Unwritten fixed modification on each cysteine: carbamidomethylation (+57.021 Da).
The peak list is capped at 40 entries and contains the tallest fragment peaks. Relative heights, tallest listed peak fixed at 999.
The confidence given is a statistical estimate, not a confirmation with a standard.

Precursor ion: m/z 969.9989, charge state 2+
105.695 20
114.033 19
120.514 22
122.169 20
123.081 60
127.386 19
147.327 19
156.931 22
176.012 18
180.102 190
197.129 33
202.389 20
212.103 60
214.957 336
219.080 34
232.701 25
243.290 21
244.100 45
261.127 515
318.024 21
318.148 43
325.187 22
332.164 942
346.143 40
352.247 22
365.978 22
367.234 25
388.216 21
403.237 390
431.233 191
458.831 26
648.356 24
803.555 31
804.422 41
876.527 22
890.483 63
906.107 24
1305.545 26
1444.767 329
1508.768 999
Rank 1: LM(ox)AVPNLFM(ox)LETVDSVK, 0.90
Mods: oxidation on M2 and oxidation on M9 | Error: -0.5 ppm | Explained intensity: 77% | Bonds covered: 5 of 16 | Source protein: Pyridoxal phosphate homeostasis protein (PLPBP, O94903) | Protein positions: 105-121 | Neutral mass: 1937.983 Da
Peaks accounted for:
105.695 20 ?
114.033 19 ?
120.514 22 ?
122.169 20 ?
123.081 60 ?
127.386 19 ?
147.327 19 ?
156.931 22 ?
176.012 18 ?
180.102 190 ?
197.129 33 b2-CH4SO
202.389 20 ?
212.103 60 internal PN
214.957 336 ?
219.080 34 internal M(ox)A
232.701 25 ?
243.290 21 ?
244.100 45 ?
261.127 515 b2
318.024 21 ?
318.148 43 internal M(ox)AV
325.187 22 internal PNL
332.164 942 b3
346.143 40 ?
352.247 22 ?
365.978 22 ?
367.234 25 b4-CH4SO
388.216 21 ?
403.237 390 a4
431.233 191 b4
458.831 26 ?
648.356 24 y6
803.555 31 ?
804.422 41 y14++
876.527 22 ?
890.483 63 y8
906.107 24 ?
1305.545 26 ?
1444.767 329 y13-CH4SO
1508.768 999 y13

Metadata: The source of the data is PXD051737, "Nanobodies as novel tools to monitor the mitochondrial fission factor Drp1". Derived from Homo sapiens. The sample: strain: HEK293; material: cell lysate pull-down (bound fraction); extract: nanotrap immunoprecipitation. The proteins had been digested by trypsin. MS/MS acquired on Q Exactive HF. Where isotope peaks gave a fragment's charge, it was converted to its singly charged m/z.